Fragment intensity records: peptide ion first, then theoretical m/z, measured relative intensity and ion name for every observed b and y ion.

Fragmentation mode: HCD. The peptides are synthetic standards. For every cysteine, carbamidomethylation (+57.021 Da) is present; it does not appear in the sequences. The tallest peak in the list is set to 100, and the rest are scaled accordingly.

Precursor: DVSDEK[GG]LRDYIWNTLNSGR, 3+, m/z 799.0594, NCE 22
175.119 2 y1
215.103 38 b2
232.140 3 y2
302.135 11 b3
319.172 8 y3
381.199 3 y7(2+)
417.162 6 b4
433.215 22 y4
474.238 28 y8(2+)
529.267 9 b8(2+)
530.780 5 y9(2+)
546.204 7 b5
546.299 29 y5
586.781 8 b9(2+)
612.312 1 y10(2+)
647.347 37 y6
668.312 21 b10(2+)
724.854 83 b11(2+)
747.876 21 y12(2+)
761.390 88 y7
788.342 6 b6
804.418 27 y13(2+)
817.894 48 b12(2+)
874.916 25 b13(2+)
901.426 7 b7
947.469 83 y8
981.981 12 b15(2+)
990.008 15 y15(2+)
1039.003 6 b16(2+)
1047.522 24 y16(2+)
1057.527 3 b8
1060.553 12 y9
1082.519 16 b17(2+)
1091.038 100 y17(2+)
1223.617 4 y10
1335.618 4 b10
1338.644 4 y11
1448.702 19 b11

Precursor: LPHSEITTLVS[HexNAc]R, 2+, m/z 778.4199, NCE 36
175.119 12 y1
211.144 10 b2
348.203 27 b3
435.235 3 b4
564.278 16 b5
673.352 25 y10(2+)
677.383 15 y4
778.430 29 y5
879.478 45 y6
992.562 34 y7
1121.605 36 y8
1208.637 100 y9
1345.696 38 y10

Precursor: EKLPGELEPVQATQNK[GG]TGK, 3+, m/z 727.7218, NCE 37
147.113 22 y1
204.134 37 y2
258.145 40 b2
305.182 35 y3
371.229 100 b3
547.320 44 y4
654.346 25 b6
661.363 56 y5
767.430 21 b7
789.421 18 y6
890.469 58 y7
896.472 45 b8
961.506 58 y8
962.510 18 y17(2+)
1089.565 30 y9
1285.686 37 y11

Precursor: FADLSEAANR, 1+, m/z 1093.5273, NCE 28
175.119 20 y1
289.162 3 y2
334.140 6 b3
360.199 4 y3
431.236 32 y4
447.224 3 b4
534.256 2 b5
560.279 3 y5
647.311 5 y6
663.298 4 b6
734.336 6 b7
760.395 100 y7
805.373 4 b8
875.422 7 y8
919.416 1 b9

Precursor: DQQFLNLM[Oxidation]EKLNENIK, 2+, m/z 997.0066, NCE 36
147.113 19 y1
244.093 100 b2
260.197 10 y2
372.151 94 b3
374.240 16 y3
503.282 12 y4
519.220 43 b4
617.325 26 y5
632.304 12 b5
730.409 24 y6
746.347 3 b6
858.504 18 y7
859.431 4 b7
987.547 13 y8
1134.582 9 y9
1247.666 7 y10
1361.709 3 y11

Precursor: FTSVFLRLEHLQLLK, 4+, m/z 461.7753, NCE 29
147.113 13 y1
249.123 12 b2
260.197 5 y2
307.715 1 y5(2+)
373.281 4 y3
376.245 3 y6(2+)
470.626 9 y11(3+)
491.273 2 b12(3+)
501.340 4 y4
503.649 15 y12(3+)
532.659 45 y13(3+)
566.342 24 y14(3+)
575.359 5 y9(2+)
614.424 6 y5
631.901 19 y10(2+)
705.435 100 y11(2+)
736.406 3 b12(2+)
751.482 4 y6
754.969 33 y12(2+)
798.485 14 y13(2+)
993.609 1 y8
1093.604 1 b9

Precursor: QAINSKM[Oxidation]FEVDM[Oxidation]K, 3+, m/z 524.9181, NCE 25
147.113 25 y1
200.103 12 b2
294.148 50 y2
395.200 25 b7(2+)
409.175 21 y3
466.199 4 y7(2+)
508.244 71 y4
530.246 17 y8(2+)
573.762 50 y9(2+)
630.784 100 y10(2+)
637.286 21 y5
640.303 4 b11(2+)
687.326 46 y11(2+)
722.844 12 y12(2+)
784.355 25 y6
789.392 21 b7
931.390 8 y7

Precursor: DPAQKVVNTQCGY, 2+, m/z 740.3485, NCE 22
182.081 5 y1
213.087 7 b2
239.103 12 y2
284.124 14 b3
399.133 100 y3
412.183 25 b4
477.256 1 b9(2+)
527.192 22 y4
540.278 15 b5
541.285 15 b10(2+)
598.790 5 y10(2+)
621.301 49 b11(2+)
628.240 24 y5
634.309 7 y11(2+)
639.346 28 b6
649.812 23 b12(2+)
682.835 10 y12(2+)
738.414 73 b7
742.282 46 y6
841.351 13 y7
852.457 24 b8
940.419 8 y8
953.505 12 b9
1068.514 10 y9
1081.564 32 b10
1196.573 5 y10
1241.594 2 b11
1267.610 2 y11

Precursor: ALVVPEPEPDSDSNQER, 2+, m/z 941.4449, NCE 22
185.128 5 b2
284.197 49 b3
383.265 34 b4
480.318 1 b5
609.361 5 b6
633.295 1 y5
637.268 10 y11(2+)
750.316 100 y13(2+)
799.850 20 y14(2+)
849.384 3 y15(2+)
1047.434 4 y9
1273.529 10 y11
1499.625 37 y13
1598.693 1 y14